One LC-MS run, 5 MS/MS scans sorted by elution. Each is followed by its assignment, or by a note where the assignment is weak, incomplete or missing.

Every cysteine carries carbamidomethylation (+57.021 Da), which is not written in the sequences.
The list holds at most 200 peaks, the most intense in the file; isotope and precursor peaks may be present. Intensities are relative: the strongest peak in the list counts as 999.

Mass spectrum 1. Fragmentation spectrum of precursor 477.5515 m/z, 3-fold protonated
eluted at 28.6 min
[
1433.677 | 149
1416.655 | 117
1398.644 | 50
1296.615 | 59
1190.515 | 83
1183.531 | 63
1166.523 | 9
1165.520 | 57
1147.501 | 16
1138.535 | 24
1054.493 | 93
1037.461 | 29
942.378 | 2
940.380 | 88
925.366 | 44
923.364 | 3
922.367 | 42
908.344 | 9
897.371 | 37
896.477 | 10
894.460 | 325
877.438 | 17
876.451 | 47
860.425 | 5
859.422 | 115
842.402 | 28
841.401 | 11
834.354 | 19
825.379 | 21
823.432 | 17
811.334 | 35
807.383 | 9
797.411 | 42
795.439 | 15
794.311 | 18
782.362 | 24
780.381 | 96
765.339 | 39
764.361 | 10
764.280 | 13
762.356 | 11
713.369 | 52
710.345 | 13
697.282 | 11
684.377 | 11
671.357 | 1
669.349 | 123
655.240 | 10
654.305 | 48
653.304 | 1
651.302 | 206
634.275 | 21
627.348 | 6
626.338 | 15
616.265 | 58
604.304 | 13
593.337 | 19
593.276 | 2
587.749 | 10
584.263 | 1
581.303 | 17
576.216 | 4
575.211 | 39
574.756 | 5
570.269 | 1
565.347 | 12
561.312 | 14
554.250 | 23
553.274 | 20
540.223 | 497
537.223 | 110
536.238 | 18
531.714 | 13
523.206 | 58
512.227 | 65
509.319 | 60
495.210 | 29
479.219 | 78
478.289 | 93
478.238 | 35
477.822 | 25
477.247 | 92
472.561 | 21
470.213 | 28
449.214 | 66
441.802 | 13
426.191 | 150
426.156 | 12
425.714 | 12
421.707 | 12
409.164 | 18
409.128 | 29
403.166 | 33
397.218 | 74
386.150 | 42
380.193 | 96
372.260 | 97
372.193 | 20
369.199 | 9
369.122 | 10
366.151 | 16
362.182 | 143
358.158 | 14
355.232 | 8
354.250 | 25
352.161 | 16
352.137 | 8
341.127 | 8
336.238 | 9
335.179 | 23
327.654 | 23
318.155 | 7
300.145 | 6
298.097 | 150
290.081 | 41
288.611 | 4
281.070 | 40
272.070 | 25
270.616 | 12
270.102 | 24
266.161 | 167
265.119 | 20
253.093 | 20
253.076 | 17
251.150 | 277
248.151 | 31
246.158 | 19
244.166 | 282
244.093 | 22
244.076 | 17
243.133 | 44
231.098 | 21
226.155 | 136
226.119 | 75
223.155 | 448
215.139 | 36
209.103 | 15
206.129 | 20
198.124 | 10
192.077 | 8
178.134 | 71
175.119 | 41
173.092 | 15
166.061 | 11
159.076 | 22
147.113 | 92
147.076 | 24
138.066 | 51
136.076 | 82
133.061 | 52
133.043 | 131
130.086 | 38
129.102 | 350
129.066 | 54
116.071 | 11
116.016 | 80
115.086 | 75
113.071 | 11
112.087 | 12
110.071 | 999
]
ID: no reliable match

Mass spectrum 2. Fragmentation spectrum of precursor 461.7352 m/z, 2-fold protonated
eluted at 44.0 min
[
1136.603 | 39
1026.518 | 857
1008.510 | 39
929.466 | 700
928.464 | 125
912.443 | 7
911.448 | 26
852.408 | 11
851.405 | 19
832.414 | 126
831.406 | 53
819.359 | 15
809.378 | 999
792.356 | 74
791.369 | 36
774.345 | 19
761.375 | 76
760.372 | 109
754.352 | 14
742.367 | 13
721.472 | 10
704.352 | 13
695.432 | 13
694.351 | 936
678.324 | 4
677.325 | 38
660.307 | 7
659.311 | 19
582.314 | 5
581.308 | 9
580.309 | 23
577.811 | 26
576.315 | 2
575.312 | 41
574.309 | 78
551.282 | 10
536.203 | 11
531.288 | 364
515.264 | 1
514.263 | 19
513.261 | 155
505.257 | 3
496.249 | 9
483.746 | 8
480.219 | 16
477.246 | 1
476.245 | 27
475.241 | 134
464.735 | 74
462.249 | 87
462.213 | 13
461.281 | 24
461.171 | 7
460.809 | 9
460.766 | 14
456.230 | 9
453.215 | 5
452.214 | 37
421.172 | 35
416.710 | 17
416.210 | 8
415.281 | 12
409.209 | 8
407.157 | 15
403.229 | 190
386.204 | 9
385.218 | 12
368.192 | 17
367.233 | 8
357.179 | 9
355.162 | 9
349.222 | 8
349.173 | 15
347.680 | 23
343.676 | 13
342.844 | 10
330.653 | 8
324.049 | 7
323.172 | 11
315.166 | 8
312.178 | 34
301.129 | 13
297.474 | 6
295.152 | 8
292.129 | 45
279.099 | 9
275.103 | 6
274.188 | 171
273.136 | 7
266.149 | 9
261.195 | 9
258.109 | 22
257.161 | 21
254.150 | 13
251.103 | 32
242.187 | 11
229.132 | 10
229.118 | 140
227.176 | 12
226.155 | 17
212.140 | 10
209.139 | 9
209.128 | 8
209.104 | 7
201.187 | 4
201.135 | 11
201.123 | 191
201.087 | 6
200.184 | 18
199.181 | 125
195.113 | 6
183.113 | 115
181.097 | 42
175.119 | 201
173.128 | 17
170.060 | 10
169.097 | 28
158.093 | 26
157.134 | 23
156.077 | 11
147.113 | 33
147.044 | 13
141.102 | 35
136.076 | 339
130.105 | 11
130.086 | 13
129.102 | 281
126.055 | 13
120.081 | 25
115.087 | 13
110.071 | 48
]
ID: LDYQEVR, 0.95
Molecular formula: C40H63N11O14 | Precursor mass error: +0.3 ppm | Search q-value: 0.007 | Order taken from the database: none
Ion assignments:
imm Y 136.076
y1-NH3 158.093
y1 175.119
a2 201.123
b2 229.118
DY-CO internal 251.103
y2-NH3 257.161
QE internal 258.109
y4^2+ 266.149
y2 274.188
DY internal 279.099
YQ internal 292.129
y5^2+ 347.680
QEV internal 357.179
y3-H2O 385.218
y3-NH3 386.204
y3 403.229
DYQ internal 407.157
YQE internal 421.172
y4 531.288
y5-NH3 677.325
y5-NH3 M+1 678.324
y5 694.351
y6-H2O 791.369
y6-NH3 792.356
y6 809.378
Likely also present: IIKPPAGEVYHR (3+, m/z 460.60): b2 227.176, y2 312.178, y3 475.241, y4 574.309, y6 760.372, y7 831.406, y8 928.464

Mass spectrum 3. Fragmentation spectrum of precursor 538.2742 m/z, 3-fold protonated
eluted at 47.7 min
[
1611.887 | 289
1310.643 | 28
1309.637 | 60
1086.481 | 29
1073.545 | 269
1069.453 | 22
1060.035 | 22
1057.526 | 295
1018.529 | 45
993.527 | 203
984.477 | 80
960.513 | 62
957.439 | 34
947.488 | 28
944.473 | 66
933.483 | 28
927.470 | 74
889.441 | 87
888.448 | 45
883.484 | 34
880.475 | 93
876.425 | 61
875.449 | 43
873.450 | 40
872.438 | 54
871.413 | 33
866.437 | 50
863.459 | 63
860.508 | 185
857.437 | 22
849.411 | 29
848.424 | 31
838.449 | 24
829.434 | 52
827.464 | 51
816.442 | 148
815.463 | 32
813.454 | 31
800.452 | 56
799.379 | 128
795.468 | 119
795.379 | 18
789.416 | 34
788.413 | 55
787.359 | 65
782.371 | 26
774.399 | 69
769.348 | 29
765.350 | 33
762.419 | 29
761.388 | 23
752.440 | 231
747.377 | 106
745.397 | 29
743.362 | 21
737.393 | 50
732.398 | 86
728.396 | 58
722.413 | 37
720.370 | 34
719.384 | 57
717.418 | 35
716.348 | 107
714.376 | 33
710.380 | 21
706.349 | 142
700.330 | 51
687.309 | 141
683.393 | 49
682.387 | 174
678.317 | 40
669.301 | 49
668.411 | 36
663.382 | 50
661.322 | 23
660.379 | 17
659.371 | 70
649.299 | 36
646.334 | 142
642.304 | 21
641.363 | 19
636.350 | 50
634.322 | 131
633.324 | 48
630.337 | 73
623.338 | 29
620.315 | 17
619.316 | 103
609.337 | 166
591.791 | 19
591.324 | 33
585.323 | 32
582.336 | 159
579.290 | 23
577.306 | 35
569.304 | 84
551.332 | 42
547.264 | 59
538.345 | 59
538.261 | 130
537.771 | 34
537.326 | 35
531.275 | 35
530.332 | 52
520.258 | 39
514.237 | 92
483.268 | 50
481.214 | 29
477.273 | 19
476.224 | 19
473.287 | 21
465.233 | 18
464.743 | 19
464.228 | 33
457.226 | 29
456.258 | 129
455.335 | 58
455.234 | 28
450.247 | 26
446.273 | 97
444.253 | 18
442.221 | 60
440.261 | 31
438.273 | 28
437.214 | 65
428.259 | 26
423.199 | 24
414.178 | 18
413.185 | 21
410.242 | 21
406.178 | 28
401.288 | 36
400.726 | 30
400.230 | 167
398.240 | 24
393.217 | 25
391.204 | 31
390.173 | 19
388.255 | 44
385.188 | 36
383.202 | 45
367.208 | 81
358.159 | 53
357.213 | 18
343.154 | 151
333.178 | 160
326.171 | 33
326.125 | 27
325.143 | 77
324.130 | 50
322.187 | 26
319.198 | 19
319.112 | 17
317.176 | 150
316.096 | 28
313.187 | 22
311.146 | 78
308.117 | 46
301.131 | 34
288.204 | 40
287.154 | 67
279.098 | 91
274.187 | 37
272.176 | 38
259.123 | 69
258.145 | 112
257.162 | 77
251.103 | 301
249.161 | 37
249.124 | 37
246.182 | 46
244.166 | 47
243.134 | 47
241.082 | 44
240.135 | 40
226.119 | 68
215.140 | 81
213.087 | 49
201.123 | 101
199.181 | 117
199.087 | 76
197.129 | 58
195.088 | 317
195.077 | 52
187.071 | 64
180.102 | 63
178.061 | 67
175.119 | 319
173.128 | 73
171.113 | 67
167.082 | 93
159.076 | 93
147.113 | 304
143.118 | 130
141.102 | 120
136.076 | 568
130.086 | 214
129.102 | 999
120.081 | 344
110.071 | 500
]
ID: no reliable match

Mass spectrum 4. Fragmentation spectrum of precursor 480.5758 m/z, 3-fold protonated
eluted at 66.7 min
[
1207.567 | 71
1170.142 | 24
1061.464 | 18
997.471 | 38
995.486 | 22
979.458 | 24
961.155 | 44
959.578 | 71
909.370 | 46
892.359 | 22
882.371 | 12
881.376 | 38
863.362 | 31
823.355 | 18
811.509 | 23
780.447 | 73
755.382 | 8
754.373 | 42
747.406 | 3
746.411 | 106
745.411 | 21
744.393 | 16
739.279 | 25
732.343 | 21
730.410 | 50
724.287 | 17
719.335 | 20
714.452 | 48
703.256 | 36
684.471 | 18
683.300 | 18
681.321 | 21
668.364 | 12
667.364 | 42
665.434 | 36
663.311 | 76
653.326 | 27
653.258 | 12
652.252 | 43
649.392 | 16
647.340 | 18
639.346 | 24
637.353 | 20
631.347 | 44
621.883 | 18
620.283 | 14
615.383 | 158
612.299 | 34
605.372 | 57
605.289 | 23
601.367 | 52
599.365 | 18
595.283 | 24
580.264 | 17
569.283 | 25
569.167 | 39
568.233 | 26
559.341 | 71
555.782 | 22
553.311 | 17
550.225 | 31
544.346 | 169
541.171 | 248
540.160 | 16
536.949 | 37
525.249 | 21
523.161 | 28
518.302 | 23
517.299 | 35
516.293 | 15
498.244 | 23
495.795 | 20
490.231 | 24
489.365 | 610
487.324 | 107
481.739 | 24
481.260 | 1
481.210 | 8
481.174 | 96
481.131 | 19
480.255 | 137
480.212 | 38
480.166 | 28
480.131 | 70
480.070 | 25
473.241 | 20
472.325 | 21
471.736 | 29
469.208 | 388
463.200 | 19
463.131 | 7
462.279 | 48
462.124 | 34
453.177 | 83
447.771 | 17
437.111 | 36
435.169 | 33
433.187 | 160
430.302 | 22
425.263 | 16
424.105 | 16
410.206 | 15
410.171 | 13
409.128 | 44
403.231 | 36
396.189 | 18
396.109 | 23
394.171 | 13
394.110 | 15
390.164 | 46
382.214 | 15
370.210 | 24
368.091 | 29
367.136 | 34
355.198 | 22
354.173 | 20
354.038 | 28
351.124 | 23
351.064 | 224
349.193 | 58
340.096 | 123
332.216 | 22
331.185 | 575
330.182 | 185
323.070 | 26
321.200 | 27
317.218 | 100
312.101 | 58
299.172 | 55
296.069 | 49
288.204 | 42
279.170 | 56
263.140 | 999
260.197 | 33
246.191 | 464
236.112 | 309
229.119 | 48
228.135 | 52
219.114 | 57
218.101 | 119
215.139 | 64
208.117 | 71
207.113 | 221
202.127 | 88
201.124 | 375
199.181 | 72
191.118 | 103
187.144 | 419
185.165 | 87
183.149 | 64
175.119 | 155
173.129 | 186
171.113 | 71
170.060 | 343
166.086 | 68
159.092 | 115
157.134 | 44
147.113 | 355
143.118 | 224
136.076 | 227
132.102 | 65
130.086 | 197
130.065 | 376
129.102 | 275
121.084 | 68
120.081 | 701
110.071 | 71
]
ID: unidentified

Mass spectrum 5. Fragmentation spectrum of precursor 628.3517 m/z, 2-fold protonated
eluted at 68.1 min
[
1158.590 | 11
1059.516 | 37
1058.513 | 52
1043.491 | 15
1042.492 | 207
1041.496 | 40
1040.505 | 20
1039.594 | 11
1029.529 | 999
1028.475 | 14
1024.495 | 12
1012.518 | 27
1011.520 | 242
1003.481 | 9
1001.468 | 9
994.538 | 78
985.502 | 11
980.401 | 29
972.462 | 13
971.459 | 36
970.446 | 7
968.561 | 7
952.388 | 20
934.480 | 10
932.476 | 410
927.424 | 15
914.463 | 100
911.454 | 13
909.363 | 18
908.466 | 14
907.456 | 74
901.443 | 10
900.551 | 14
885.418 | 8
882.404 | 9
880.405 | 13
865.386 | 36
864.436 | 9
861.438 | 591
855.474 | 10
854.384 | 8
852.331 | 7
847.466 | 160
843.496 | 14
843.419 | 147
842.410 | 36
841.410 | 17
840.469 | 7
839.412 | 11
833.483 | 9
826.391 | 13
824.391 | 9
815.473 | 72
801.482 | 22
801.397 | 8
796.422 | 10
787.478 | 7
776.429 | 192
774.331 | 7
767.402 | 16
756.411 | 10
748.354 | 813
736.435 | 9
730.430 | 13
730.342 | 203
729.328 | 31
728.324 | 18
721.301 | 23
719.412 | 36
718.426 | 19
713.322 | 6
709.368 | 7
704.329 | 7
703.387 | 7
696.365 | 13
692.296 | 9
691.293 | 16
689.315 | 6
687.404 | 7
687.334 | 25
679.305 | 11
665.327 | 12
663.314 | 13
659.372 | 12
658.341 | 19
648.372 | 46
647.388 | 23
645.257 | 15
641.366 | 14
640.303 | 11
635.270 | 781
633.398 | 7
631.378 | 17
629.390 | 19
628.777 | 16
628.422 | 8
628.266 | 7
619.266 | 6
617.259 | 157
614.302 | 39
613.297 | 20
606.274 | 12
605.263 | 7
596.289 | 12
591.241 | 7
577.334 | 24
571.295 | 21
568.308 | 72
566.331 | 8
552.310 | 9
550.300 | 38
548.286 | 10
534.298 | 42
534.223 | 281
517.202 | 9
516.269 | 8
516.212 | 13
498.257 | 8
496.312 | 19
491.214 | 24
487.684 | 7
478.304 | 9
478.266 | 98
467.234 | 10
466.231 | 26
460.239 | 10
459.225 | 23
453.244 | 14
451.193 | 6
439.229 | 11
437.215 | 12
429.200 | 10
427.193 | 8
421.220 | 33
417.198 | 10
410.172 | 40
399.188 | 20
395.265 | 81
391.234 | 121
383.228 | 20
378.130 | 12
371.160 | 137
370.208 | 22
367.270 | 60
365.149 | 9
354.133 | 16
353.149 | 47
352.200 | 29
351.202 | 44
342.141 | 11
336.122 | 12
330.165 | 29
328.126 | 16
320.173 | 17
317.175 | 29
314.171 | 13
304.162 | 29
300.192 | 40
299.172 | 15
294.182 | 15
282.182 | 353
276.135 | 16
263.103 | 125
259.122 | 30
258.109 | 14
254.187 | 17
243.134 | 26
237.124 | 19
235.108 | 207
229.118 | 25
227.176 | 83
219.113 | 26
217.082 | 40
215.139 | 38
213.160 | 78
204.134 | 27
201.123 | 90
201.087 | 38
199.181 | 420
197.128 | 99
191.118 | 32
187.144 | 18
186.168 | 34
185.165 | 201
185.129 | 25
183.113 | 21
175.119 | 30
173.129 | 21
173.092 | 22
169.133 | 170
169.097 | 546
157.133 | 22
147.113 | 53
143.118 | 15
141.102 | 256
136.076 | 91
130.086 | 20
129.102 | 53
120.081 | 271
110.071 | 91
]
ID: unassigned

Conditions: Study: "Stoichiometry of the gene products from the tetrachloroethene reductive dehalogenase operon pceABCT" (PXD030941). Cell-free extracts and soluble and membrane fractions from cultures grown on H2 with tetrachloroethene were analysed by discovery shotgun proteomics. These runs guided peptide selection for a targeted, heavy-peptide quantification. The peptides result from digestion with trypsin. For these measurements the instrument was Orbitrap Exploris 480.